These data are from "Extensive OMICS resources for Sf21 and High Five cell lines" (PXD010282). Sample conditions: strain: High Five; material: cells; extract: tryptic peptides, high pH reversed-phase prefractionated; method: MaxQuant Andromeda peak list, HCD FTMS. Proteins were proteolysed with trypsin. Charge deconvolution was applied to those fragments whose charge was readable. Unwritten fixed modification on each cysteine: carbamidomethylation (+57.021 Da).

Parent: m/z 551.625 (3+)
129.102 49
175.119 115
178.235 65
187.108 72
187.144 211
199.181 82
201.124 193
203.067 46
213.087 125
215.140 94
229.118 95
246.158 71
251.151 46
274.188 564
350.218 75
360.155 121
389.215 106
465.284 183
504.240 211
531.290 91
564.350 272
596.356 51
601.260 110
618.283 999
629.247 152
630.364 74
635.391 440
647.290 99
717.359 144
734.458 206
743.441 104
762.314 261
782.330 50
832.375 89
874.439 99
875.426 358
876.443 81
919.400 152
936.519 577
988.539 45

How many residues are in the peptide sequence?
Peptide length = 15 residues.

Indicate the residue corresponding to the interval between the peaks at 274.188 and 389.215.
A residue mass of 115.027, that of aspartate (D), matches the observed gap of 115.027.

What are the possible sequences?
TLLHVAVSDVNDDVR
Confidence: 99%

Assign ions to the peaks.
y1 (175.119), int(VS) (187.108), a2 (187.144), int(SD) (203.067), b2 (215.140), int(LH) (251.151), y2 (274.188), int(LHV) (350.218), y3 (389.215), b4 (465.284), y4 (504.240), b5 (564.350), y5-NH3 (601.260), y5 (618.283), b6 (635.391), y6 (717.359), b7 (734.458), y7 (832.375), y8 (919.400), b9 (936.519)